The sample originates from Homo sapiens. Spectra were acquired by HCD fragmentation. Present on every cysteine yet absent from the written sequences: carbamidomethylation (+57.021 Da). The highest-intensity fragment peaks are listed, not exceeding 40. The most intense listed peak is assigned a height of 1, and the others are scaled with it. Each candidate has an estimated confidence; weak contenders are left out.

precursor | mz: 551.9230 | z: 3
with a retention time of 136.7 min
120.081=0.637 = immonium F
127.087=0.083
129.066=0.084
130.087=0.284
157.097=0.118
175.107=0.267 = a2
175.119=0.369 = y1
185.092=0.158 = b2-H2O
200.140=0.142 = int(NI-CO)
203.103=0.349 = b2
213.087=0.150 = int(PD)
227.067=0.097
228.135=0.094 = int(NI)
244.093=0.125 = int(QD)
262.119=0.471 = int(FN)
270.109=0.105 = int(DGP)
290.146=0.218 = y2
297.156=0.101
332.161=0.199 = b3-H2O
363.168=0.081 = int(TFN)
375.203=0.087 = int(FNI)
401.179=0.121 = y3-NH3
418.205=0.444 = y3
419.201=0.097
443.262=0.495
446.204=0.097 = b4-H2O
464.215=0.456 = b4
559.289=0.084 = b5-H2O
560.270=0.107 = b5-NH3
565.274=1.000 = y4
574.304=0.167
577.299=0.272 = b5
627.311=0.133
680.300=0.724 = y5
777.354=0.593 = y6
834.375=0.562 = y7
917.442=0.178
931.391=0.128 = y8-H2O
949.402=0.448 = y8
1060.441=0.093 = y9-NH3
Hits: {"TTFNIQDGPDFQDR": "almost certain"}
Modified residues: none | Elemental formula: C71H104N20O26 | Monoisotopic mass: 1652.7431 Da | Precursor error: +2.5 ppm | Intensity explained: 82% | Backbone bonds with an ion: 11 of 13 | From protein: Thioredoxin, mitochondrial (TXN2, Q99757) | Residues: 60-73 | Species: Homo sapiens | Observed mass: 1652.747 Da